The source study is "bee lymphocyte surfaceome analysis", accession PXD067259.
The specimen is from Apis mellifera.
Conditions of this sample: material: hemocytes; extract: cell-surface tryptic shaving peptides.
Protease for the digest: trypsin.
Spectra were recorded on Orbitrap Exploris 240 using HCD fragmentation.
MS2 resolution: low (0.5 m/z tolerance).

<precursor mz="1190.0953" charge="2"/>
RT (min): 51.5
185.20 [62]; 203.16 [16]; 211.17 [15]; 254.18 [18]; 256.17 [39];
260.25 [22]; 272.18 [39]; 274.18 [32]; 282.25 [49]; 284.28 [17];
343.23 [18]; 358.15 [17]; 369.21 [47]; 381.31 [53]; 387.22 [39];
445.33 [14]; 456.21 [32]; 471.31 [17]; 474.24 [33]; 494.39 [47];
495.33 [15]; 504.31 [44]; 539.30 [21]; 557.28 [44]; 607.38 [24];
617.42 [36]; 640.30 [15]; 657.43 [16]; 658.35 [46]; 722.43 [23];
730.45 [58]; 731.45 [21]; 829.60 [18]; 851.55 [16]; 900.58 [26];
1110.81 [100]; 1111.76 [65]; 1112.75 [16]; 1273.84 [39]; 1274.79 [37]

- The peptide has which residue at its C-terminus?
  K (lysine).

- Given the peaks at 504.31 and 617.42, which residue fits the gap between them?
  Delta = 113.11; match: leucine or isoleucine (L/I) (residue mass 113.08).

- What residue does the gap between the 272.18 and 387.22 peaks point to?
  gap=115.04; residue=aspartate (D); residue mass=115.03

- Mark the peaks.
  260.25 (y2+), 504.31 (y4+), 617.42 (y5+), 730.45 (y6+), 829.60 (y7+), 900.58 (y8+), 1110.81 (y10+), 1273.84 (y11+), 185.20 (b2+), 272.18 (b3+), 387.22 (b4+), 474.24 (b5+), 254.18 (b3-H2O+), 369.21 (b4-H2O+), 456.21 (b5-H2O+), 557.28 (b6-H2O+), 658.35 (b7-H2O+), 731.45 (y6+ isotope), 1111.76 (y10+ isotope), 1274.79 (y11+ isotope)

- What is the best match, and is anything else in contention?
  [Acetyl]-AASDSTTDDSLYPIAVLIDELK
ID confidence: confident, 99%

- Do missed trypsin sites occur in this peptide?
  None present.

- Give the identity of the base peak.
  The ion observed at m/z 1110.81 is y10+. It represents the last 10 residues (PIAVLIDELK), charge 1+.